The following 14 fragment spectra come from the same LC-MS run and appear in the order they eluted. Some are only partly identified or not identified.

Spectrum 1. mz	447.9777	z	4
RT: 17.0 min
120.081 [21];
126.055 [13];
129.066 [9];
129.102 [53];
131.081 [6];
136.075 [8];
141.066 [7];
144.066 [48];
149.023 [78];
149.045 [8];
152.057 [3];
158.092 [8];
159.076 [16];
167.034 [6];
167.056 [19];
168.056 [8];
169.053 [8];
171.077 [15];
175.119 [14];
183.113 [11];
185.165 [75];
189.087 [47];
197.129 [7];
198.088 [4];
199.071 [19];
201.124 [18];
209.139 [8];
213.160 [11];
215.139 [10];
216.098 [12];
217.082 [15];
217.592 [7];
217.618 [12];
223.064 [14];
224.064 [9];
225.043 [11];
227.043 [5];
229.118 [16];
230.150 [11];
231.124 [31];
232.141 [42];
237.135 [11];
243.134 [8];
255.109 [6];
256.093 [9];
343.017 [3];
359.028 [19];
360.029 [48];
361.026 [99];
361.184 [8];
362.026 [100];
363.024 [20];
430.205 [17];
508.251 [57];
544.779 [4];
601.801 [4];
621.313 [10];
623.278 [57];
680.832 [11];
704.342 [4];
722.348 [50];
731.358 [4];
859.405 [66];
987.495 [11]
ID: VIDTGTNTKHVDFEGR (confidence 0.99)
Chemical formula: C76H121N23O27; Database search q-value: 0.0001
Annotated peaks: 175.119 y(1) +R | 232.141 y(2) +G | 361.184 y(3) +E | 508.251 y(4) +F | 623.278 y(5) +D | 722.348 y(6) +V | 859.405 y(7) +H | 430.205 y(7)++ | 987.495 y(8) +K | 544.779 y(9)++ +T | 601.801 y(10)++ +N | 680.832 y(12)++ +GT | 731.358 y(13)++ +T | 213.160 b(2) +VI | 158.092 y(1)-NH3 | 704.342 y(6)-H2O | 185.165 a(2) | 120.081 imm. F

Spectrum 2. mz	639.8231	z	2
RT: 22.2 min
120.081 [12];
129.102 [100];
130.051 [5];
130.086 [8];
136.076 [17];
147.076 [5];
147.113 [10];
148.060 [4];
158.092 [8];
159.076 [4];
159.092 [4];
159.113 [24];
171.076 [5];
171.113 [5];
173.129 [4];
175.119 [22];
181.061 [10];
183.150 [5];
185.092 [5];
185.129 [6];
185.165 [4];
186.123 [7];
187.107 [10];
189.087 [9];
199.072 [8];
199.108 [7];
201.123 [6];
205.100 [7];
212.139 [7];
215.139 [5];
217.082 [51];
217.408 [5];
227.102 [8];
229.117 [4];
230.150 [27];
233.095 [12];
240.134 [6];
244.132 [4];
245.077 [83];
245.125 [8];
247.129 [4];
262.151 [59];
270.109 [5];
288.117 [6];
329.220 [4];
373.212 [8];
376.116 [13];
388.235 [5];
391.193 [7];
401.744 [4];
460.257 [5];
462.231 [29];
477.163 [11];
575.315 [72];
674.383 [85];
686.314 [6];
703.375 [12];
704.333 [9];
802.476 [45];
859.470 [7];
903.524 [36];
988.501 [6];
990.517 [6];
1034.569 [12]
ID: DEMTKVIAESR (confidence 0.99)
Chemical formula: C52H91N15O20S; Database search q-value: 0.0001
Annotated peaks: 175.119 y(1) +R | 262.151 y(2) +S | 391.193 y(3) +E | 462.231 y(4) +A | 575.315 y(5) +I | 674.383 y(6) +V | 802.476 y(7) +K | 401.744 y(7)++ | 903.524 y(8) +T | 1034.569 y(9) +M | 245.077 b(2) +DE | 376.116 b(3) +M | 477.163 b(4) +T | 704.333 b(6) +KV | 158.092 y(1)-NH3 | 245.125 y(2)-NH3 | 686.314 b(6)-H2O | 217.082 a(2) | 185.129 internal IA | 205.100 internal MT-CO | 212.139 internal TK-H2O | 230.150 internal TK | 233.095 internal MT | 270.109 internal AES-H2O | 288.117 internal AES | 329.220 internal TKV | 460.257 internal MTKV

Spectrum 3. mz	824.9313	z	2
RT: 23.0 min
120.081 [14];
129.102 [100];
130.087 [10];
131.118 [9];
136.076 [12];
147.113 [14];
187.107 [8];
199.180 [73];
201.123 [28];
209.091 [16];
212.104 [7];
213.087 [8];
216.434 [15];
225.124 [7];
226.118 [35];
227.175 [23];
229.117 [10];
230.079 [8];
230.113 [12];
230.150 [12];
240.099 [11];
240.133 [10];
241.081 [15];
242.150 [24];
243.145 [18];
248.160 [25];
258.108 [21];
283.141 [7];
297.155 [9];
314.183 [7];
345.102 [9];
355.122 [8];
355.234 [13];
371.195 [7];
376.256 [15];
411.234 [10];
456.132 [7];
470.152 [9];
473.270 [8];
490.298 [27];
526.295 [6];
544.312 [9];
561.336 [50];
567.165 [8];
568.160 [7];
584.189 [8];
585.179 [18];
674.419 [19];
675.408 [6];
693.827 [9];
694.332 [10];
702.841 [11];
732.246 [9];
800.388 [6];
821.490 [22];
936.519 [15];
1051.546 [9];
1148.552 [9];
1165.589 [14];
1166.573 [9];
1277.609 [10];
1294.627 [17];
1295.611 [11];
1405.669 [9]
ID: ILQENDDFIANKTK (confidence 0.99)
Chemical formula: C72H117N19O25; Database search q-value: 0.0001
Annotated peaks: 147.113 y(1) +K | 248.160 y(2) +T | 376.256 y(3) +K | 490.298 y(4) +N | 561.336 y(5) +A | 674.419 y(6) +I | 821.490 y(7) +F | 936.519 y(8) +D | 1051.546 y(9) +D | 1165.589 y(10) +N | 1294.627 y(11) +E | 227.175 b(2) +IL | 355.234 b(3) +Q | 129.102 y(1)-H2O | 130.087 y(1)-NH3 | 230.150 y(2)-H2O | 473.270 y(4)-NH3 | 544.312 y(5)-NH3 | 1148.552 y(10)-NH3 | 1277.609 y(11)-NH3 | 1405.669 y(12)-NH3 | 702.841 y(12)-H2O++ | 199.180 a(2) | 230.079 internal ND | 230.113 internal QE-CO | 240.099 internal QE-H2O | 242.150 internal LQ | 243.145 internal NK | 258.108 internal QE | 314.183 internal ANK | 345.102 internal NDD | 371.195 internal LQE | 120.081 imm. F

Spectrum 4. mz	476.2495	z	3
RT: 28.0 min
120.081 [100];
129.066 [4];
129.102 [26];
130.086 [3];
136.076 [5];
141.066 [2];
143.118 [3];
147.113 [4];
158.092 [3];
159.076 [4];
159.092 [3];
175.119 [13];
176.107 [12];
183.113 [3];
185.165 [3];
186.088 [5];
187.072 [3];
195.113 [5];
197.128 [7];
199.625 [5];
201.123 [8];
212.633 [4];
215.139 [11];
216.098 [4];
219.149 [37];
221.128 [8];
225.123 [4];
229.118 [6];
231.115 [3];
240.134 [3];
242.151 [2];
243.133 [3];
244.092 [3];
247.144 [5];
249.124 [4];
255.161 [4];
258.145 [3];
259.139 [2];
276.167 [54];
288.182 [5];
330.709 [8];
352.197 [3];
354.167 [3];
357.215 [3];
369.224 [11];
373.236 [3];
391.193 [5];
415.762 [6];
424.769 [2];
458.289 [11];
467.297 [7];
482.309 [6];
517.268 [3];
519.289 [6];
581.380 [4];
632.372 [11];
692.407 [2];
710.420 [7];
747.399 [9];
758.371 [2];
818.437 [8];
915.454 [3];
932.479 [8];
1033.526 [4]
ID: FVFTNADLKDTR (confidence 0.99)
Chemical formula: C64H99N17O20; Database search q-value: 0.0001
Annotated peaks: 175.119 y(1) +R | 276.167 y(2) +T | 391.193 y(3) +D | 519.289 y(4) +K | 632.372 y(5) +L | 747.399 y(6) +D | 818.437 y(7) +A | 932.479 y(8) +N | 1033.526 y(9) +T | 517.268 y(9)++ | 247.144 b(2) +FV | 158.092 y(1)-NH3 | 259.139 y(2)-NH3 | 915.454 y(8)-NH3 | 219.149 a(2) | 159.076 internal AD-CO | 186.088 internal NA | 187.072 internal AD | 201.123 internal DL-CO | 216.098 internal TN | 221.128 internal FT-CO | 229.118 internal DL | 249.124 internal FT | 357.215 internal DLK | 120.081 imm. F

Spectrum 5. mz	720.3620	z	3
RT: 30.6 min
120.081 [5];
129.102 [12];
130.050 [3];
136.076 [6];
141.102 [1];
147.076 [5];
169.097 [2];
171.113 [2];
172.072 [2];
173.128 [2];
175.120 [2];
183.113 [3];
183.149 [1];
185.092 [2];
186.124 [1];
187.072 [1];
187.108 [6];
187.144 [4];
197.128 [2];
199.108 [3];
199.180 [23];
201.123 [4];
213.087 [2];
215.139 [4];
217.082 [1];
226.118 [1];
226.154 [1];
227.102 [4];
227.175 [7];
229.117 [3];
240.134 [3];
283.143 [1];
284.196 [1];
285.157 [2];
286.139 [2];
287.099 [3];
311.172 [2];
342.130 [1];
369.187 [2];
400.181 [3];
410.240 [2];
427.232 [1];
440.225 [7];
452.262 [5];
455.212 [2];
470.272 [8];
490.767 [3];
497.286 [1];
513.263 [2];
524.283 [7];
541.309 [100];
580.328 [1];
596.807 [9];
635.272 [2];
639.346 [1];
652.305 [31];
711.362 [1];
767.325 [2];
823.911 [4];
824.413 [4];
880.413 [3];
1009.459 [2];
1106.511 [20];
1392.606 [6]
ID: LLGNDPELDPNREPEPPTR (confidence 0.75) / something unlisted (confidence 0.25)
Annotated peaks: 175.120 y(1) +R | 470.272 y(4) +PPT | 596.807 y(10)++ | 823.911 y(14)++ | 227.175 b(2) +LL | 284.196 b(3) +G | 513.263 b(5) +ND | 452.262 y(4)-H2O | 199.180 a(2) | 824.413 y(14)++ 13C

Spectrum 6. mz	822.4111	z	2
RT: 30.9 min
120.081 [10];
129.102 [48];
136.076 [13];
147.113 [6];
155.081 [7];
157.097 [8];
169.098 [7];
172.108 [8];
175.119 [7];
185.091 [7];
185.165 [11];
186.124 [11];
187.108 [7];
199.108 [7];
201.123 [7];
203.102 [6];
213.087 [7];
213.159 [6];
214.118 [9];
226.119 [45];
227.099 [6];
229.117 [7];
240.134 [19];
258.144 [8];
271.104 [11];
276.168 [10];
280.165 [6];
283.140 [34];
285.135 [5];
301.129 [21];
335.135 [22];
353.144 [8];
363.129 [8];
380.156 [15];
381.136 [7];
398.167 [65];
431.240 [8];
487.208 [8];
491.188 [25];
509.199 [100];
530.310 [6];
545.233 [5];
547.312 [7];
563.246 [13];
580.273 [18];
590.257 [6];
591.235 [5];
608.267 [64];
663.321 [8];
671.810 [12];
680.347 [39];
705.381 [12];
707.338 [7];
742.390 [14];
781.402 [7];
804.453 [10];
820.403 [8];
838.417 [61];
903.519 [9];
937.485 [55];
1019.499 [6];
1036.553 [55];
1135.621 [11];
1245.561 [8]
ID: VLSPPEEQLEDETR via the M+2 peak (confidence 0.35) / something unlisted (confidence 0.65)
Annotated peaks: 175.119 y(1) +R | 276.168 y(2) +T | 1245.561 y(10) | 671.810 y(11)++ +P | 213.159 b(2) +VL | 185.165 a(2)

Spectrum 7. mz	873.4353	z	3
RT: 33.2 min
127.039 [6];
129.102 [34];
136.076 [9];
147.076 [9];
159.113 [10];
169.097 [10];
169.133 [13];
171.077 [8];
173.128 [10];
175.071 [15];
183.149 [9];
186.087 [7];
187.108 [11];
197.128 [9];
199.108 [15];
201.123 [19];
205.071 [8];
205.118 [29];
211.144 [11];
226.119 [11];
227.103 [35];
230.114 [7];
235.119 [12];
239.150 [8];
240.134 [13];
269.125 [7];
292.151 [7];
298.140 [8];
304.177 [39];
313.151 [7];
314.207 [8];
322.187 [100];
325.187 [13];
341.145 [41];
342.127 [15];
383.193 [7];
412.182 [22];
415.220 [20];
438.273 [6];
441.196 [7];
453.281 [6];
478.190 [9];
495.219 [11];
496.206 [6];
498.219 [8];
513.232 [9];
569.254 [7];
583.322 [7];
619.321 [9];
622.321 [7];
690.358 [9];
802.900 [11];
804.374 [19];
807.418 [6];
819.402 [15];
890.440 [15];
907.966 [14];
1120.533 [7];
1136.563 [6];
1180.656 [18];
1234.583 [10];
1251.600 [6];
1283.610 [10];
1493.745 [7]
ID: ALHPAEAEATENKLEPLPENATSSV (confidence 0.90)
Chemical formula: C112H180N30O42; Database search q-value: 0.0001
Annotated peaks: 205.118 y(2) +SV | 292.151 y(3) +S | 804.374 y(8) | 322.187 b(3) +ALH | 619.321 b(6) +PAE | 690.358 b(7) +A | 819.402 b(8) +E | 890.440 b(9) +A | 1120.533 b(11) +TE | 1234.583 b(12) +N | 802.900 b(15)++ +KLE | 907.966 b(17)++ +PL | 187.108 y(2)-H2O | 304.177 b(3)-H2O | 298.140 internal PAE | 341.145 internal PEN | 412.182 internal PENA | 498.219 internal PAEAE | 513.232 internal PENAT | 569.254 internal PAEAEA | 622.321 internal PLPENA

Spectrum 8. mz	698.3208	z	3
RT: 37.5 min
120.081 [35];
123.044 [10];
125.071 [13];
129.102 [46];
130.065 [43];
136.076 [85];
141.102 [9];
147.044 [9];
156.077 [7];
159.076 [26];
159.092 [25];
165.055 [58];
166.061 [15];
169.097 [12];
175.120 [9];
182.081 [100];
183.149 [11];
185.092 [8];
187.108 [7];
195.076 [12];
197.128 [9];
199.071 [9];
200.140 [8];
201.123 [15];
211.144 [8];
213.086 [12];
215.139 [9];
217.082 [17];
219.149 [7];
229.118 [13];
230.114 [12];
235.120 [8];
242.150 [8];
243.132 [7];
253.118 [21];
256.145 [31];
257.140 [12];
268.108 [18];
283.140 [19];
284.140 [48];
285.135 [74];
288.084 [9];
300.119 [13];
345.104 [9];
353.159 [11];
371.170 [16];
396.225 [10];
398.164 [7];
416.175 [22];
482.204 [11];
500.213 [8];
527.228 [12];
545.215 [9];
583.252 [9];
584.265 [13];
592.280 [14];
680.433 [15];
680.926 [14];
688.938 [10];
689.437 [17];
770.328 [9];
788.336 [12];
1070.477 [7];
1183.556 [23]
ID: FHMEKDPANIPWSETGAY (confidence 0.90)
Chemical formula: C95H133N23O29S; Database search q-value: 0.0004
Annotated peaks: 182.081 y(1) +Y | 253.118 y(2) +A | 285.135 b(2) +FH | 416.175 b(3) +M | 545.215 b(4) +E | 788.336 b(6) +KD | 1070.477 b(9) +PAN | 1183.556 b(10) +I | 592.280 b(10)++ | 398.164 b(3)-H2O | 770.328 b(6)-H2O | 527.228 b(9)-NH3++ | 257.140 a(2) | 230.114 internal TGA | 283.140 internal PAN | 353.159 internal PWS-H2O | 371.170 internal PWS | 396.225 internal PANI | 500.213 internal PWSE | 120.081 imm. F | 136.076 imm. Y | 159.092 imm. W

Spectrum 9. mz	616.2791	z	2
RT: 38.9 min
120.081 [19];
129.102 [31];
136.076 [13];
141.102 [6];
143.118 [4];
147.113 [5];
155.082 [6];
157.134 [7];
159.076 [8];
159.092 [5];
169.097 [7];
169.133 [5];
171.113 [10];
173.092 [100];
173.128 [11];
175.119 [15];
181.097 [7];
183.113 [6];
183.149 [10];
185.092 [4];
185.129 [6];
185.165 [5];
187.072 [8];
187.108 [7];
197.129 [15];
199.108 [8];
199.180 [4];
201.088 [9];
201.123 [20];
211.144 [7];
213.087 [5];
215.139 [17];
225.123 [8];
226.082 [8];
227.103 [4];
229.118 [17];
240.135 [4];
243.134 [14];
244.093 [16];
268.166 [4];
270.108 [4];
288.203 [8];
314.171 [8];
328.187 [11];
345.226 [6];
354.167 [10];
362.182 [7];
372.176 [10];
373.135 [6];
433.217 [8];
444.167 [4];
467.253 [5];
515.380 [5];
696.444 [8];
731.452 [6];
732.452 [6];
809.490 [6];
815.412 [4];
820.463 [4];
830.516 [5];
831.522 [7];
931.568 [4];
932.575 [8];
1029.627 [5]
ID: EIELAENEMPG (confidence 0.55) / something unlisted (confidence 0.45)
Annotated peaks: 173.092 y(2) +PG | 243.134 b(2) +EI | 372.176 b(3) +E | 155.082 y(2)-H2O | 225.123 b(2)-H2O | 354.167 b(3)-H2O | 467.253 b(4)-H2O | 215.139 a(2) | 314.171 internal ELA | 373.135 internal ENE

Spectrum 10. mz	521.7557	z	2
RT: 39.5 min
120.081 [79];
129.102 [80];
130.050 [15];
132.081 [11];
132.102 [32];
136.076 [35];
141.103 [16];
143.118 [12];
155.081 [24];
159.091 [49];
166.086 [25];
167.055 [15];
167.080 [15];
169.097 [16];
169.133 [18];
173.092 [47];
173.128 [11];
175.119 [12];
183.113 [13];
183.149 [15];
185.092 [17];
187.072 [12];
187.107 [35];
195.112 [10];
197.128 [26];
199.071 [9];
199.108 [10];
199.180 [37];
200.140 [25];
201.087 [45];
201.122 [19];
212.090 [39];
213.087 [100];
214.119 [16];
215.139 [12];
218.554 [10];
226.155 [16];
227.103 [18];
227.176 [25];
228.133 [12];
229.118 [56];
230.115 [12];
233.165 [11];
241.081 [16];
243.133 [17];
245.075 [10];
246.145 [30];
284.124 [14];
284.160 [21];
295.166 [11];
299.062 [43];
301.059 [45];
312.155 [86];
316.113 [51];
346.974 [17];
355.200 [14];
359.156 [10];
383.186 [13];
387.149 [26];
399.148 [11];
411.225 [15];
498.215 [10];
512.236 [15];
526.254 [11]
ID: AEDAPDVVNL (confidence 0.99)
Chemical formula: C44H71N11O18; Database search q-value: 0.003
Annotated peaks: 132.102 y(1) +L | 246.145 y(2) +N | 201.087 b(2) +AE | 316.113 b(3) +D | 387.149 b(4) +A | 228.133 y(2)-H2O | 229.118 y(2)-NH3 | 173.092 a(2) | 359.156 a(4)

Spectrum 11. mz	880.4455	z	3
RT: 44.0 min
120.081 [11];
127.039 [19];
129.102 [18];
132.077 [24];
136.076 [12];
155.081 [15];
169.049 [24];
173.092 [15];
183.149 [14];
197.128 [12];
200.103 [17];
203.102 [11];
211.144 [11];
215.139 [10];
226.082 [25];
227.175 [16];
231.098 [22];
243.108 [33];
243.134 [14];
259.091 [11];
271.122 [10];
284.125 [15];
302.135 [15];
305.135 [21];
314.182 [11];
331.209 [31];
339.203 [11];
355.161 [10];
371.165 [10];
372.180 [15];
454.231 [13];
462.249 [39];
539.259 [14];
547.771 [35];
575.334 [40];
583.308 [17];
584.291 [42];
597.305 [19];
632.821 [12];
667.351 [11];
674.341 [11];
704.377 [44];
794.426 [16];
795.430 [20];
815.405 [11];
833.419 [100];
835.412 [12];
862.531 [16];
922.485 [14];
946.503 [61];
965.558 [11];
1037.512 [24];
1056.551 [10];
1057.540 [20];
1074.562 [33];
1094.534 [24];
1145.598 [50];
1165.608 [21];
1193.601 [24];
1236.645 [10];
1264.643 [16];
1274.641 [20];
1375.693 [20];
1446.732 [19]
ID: NQQGRPLQDGVATEAQIEEIMRGV (confidence 0.99)
Chemical formula: C109H183N35O39S; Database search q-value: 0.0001
Annotated peaks: 331.209 y(3) +RGV | 462.249 y(4) +M | 575.334 y(5) +I | 704.377 y(6) +E | 833.419 y(7) +E | 946.503 y(8) +I | 1074.562 y(9) +Q | 1145.598 y(10) +A | 1274.641 y(11) +E | 1375.693 y(12) +T | 1446.732 y(13) +A | 243.108 b(2) +NQ | 371.165 b(3) +Q | 584.291 b(5) +GR | 794.426 b(7) +PL | 922.485 b(8) +Q | 1037.512 b(9) +D | 1094.534 b(10) +G | 547.771 b(10)++ | 1193.601 b(11) +V | 597.305 b(11)++ | 1264.643 b(12) +A | 632.821 b(12)++ | 314.182 y(3)-NH3 | 815.405 y(7)-H2O | 1056.551 y(9)-H2O | 1057.540 y(9)-NH3 | 226.082 b(2)-NH3 | 539.259 b(10)-NH3++ | 674.341 b(13)-H2O++ | 1165.608 a(11) | 1236.645 a(12) | 155.081 internal AT-H2O | 173.092 internal AT | 183.149 internal PL-CO | 200.103 internal AQ | 203.102 internal TE-CO | 211.144 internal PL | 215.139 internal IE-CO | 231.098 internal TE | 243.134 internal IE | 259.091 internal EE | 284.125 internal ATE-H2O | 302.135 internal ATE | 339.203 internal PLQ | 372.180 internal IEE | 454.231 internal PLQD

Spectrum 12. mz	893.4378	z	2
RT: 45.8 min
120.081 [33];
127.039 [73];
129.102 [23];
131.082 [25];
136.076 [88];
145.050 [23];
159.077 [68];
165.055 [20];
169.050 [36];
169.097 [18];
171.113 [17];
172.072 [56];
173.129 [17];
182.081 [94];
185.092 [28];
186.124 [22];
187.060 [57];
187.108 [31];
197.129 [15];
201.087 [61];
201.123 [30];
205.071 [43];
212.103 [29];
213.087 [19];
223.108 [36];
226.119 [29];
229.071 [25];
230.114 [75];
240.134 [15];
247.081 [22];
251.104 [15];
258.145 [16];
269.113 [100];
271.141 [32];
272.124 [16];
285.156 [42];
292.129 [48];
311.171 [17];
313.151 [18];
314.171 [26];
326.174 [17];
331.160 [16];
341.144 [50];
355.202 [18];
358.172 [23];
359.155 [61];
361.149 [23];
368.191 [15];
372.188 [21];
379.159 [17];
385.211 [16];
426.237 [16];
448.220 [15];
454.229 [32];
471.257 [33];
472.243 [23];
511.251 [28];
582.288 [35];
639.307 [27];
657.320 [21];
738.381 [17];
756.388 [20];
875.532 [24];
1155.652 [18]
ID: SAAELGAGVYQSIGNVSY (confidence 0.90)
Chemical formula: C78H120N20O28; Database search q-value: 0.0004
Annotated peaks: 182.081 y(1) +Y | 269.113 y(2) +S | 159.077 b(2) +SA | 230.114 b(3) +A | 359.155 b(4) +E | 472.243 b(5) +L | 657.320 b(8) +GAG | 756.388 b(9) +V | 251.104 y(2)-H2O | 212.103 b(3)-H2O | 341.144 b(4)-H2O | 454.229 b(5)-H2O | 511.251 b(6)-H2O | 582.288 b(7)-H2O | 639.307 b(8)-H2O | 738.381 b(9)-H2O | 131.082 a(2) | 331.160 a(4) | 240.134 internal SIG-H2O | 258.145 internal SIG | 271.141 internal GNV | 272.124 internal AAE | 285.156 internal IGN | 314.171 internal AEL | 358.172 internal GNVS | 361.149 internal YQS-H2O | 372.188 internal SIGN | 379.159 internal YQS | 448.220 internal GVYQ | 136.076 imm. Y

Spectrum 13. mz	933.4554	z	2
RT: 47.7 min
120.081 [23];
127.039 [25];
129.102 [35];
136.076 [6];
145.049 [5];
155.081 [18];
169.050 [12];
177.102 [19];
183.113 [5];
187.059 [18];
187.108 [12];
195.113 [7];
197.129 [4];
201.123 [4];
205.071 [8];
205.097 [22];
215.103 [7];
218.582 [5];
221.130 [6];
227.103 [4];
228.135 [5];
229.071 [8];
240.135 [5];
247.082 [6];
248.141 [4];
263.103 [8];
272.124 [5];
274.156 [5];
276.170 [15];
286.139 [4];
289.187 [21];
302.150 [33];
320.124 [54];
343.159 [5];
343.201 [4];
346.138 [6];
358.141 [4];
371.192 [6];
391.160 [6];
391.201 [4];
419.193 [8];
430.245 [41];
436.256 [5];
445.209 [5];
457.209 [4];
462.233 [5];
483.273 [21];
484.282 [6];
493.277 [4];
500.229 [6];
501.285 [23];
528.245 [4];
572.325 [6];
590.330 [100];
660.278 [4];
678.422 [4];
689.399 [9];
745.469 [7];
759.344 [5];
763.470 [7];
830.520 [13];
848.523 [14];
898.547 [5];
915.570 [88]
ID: GFDVAGMEGVDVVPGFKAA (confidence 0.90)
Chemical formula: C84H128N20O26S; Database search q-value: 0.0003
Annotated peaks: 289.187 y(3) +KAA | 436.256 y(4) +F | 493.277 y(5) +G | 590.330 y(6) +P | 689.399 y(7) +V | 205.097 b(2) +GF | 320.124 b(3) +D | 419.193 b(4) +V | 660.278 b(7)-H2O | 177.102 a(2) | 391.201 a(4) | 228.135 internal VAG | 272.124 internal GVD | 286.139 internal DVA | 302.150 internal PGF | 343.159 internal DVAG | 371.192 internal GVDV | 430.245 internal PGFK | 501.285 internal PGFKA | 120.081 imm. F

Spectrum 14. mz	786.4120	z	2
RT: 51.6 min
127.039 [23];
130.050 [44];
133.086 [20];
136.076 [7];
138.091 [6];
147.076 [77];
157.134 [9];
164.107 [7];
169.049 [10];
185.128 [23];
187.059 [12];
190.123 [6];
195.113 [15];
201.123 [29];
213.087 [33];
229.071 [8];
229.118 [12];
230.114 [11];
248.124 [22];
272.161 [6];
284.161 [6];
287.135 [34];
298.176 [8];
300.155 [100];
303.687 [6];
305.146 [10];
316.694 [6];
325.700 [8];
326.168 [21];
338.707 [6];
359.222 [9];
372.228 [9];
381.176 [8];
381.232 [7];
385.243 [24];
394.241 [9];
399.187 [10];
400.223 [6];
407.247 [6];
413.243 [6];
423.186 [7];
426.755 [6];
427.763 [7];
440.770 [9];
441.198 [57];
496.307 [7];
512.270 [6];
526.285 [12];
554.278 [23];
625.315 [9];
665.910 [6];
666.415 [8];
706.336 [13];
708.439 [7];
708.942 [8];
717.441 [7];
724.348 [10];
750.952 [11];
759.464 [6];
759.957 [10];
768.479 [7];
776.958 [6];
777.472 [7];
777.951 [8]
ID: IADIPDIDLSTIGTQ (confidence 0.99)
Chemical formula: C68H114N16O26; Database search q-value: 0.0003
Annotated peaks: 147.076 y(1) +Q | 248.124 y(2) +T | 305.146 y(3) +G | 185.128 b(2) +IA | 300.155 b(3) +D | 413.243 b(4) +I | 625.315 b(6) +PD | 130.050 y(1)-NH3 | 230.114 y(2)-H2O | 287.135 y(3)-H2O | 400.223 y(4)-H2O | 157.134 a(2) | 272.161 a(3) | 385.243 a(4) | 326.168 internal DIP | 441.198 internal DIPD | 554.278 internal PDIDL

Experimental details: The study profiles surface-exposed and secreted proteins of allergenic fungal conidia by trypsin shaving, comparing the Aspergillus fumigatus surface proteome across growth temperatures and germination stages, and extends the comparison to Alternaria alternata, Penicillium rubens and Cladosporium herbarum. Protein digestion was performed with trypsin. The mass spectrometer used for acquisition was Q Exactive.